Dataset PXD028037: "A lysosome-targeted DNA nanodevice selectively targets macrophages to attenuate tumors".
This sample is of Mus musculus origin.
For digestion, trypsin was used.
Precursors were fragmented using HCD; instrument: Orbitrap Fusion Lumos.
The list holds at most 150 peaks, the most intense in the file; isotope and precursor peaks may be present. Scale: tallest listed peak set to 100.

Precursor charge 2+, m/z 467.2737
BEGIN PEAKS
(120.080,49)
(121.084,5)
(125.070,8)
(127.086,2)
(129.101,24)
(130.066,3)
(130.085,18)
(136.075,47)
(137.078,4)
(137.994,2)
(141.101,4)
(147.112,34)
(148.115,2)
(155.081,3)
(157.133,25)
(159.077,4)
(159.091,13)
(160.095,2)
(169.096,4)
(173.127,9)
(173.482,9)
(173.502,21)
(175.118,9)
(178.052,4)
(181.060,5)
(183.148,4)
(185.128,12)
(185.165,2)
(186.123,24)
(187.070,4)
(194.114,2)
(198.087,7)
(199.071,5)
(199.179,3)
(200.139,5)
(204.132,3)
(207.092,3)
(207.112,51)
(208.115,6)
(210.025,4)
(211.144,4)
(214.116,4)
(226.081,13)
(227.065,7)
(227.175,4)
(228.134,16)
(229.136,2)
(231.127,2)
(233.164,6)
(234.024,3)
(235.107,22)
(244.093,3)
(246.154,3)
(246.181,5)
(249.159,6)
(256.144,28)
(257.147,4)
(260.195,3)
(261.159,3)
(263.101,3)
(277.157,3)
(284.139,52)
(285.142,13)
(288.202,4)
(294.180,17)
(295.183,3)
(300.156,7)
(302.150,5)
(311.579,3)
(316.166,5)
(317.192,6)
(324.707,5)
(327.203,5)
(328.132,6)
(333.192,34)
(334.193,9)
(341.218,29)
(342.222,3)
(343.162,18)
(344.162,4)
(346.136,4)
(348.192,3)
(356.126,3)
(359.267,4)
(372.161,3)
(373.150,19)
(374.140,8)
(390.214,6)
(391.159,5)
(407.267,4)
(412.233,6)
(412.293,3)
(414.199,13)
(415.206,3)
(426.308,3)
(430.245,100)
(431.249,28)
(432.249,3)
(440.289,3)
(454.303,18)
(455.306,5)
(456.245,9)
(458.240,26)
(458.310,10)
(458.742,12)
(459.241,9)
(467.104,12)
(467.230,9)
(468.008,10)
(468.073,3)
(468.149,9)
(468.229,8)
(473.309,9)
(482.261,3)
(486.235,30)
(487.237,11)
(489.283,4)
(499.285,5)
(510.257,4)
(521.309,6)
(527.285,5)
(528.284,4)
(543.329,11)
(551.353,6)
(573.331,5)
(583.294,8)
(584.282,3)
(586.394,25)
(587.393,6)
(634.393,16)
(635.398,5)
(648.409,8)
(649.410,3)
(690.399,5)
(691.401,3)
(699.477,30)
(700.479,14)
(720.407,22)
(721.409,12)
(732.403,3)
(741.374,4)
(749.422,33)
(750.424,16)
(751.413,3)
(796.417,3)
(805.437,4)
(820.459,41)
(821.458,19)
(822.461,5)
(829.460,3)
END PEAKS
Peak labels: 147.112: y1 | 294.180: y2 | 407.267: y3 | 521.309: y4 | 261.159: y4²⁺ | 634.393: y5 | 749.422: y6 | 820.459: y7 | 185.128: b2 | 300.156: b3 | 527.285: b5 | 129.101: y1-H2O | 130.085: y1-NH3 | 277.157: y2-NH3 | 732.403: y6-NH3 | 510.257: b5-NH3 | 157.133: a2 | 499.285: a5 | 341.218: int LNI | 343.162: int DLN | 414.199: int ADLN | 456.245: int DLNI | 120.080: F immonium | 121.084: F immonium isotope | 148.115: y1 isotope | 295.183: y2 isotope | 342.222: int LNI isotope | 344.162: int DLN isotope | 415.206: int ADLN isotope | 635.398: y5 isotope | 750.424: y6 isotope | 821.458: y7 isotope | 822.461: y7 2nd isotope
First choice: IADLNIFK
Chance of being right: 99%
PTMs: none
Calculated mass: 932.5331 Da
Explained intensity: 28%
Residues whose order the peaks leave open: none
Probable co-eluting peptide: AYILNLVK/2 at m/z 467.29, with 235.107: b2 | 246.181: y2 | 348.192: b3 | 359.267: y3 | 473.309: y4 | 586.394: y5 | 699.477: y6